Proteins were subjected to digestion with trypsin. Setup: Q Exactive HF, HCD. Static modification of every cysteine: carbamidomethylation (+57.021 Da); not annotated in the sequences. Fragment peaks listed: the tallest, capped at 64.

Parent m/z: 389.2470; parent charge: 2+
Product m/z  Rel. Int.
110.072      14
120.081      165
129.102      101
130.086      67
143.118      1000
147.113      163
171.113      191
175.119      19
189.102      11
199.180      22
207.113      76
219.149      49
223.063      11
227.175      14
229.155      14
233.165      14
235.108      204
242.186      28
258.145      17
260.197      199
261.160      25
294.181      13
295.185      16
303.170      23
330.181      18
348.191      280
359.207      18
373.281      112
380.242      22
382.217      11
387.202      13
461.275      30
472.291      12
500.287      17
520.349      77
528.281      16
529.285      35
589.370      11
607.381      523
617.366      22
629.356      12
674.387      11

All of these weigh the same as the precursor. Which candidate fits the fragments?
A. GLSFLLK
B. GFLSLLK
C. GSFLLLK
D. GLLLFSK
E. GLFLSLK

Candidate A.

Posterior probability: 98%
Ions assigned:
mz,ion
147.11,y1
260.20,y2
373.28,y3
520.35,y4
607.38,y5
171.11,b2
258.15,b3
129.10,y1-H2O
130.09,y1-NH3
242.19,y2-H2O
589.37,y5-H2O
295.19,y5-H2O 2+
387.20,b4-H2O
500.29,b5-H2O
143.12,a2
380.24,p-H2O 2+
199.18,int(LL-CO)
207.11,int(SF-CO)
227.18,int(LL)
233.17,int(FL-CO)
235.11,int(SF)
261.16,int(FL)
330.18,int(LSF-H2O)
348.19,int(LSF)
461.28,int(LSFL)
120.08,imm. F